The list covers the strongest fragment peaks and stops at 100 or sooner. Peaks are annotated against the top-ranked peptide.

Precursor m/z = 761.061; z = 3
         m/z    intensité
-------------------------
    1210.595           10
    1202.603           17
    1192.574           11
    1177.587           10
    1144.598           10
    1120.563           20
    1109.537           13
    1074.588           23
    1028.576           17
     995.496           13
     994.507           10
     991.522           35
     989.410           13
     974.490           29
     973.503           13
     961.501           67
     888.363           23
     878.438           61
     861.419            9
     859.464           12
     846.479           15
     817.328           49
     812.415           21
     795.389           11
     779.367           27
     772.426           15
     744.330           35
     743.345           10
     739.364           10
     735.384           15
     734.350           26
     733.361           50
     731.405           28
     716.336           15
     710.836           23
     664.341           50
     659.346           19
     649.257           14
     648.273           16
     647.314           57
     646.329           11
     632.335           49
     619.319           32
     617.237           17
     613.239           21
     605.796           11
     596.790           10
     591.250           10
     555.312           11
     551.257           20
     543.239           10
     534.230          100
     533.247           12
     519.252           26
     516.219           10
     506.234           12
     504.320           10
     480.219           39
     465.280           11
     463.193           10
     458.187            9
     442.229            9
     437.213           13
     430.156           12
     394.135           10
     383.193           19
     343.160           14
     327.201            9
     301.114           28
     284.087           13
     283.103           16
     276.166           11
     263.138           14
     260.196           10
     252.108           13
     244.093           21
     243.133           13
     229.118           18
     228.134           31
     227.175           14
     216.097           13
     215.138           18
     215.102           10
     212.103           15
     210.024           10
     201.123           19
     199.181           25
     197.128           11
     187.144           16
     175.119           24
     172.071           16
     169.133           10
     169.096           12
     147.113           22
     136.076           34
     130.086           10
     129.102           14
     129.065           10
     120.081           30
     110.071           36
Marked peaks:
| m/z | ion |
|---|---|
| 175.12 | y1 +R |
| 276.17 | y2 +T |
| 519.25 | y4 +NE |
| 632.34 | y5 +L |
| 731.41 | y6 +V |
| 859.46 | y7 +Q |
| 974.49 | y8 +N[Deamidated] |
| 1202.60 | y10 +DL |
| 735.38 | y13²⁺ +PAV |
| 228.13 | b2 +LN |
| 327.20 | b3 +V |
| 555.31 | b5 +EV |
| 812.42 | b8 +DAA |
| 795.39 | b8-NH3 |
Matches:
#1 LNVEVDAAPAVDLN[Deamidated]QVLNETR, 90%
Explained intensity: 15%
Protein: Keratin, type I cuticular Ha3-II (KRT33B, Q14525)
Protein's organism: Homo sapiens
Order not fixed by the main ion series: L1-N2, E4-V5, D6-A8, P9-V11, D12-L13, N18-E19

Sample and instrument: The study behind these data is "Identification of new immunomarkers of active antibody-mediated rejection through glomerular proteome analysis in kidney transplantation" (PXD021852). This one is from Homo sapiens. Recorded for this sample: material: laser-microdissected glomeruli from FFPE kidney allograft biopsy. Proteins were subjected to digestion with trypsin. Analysis was carried out on Orbitrap Fusion Lumos.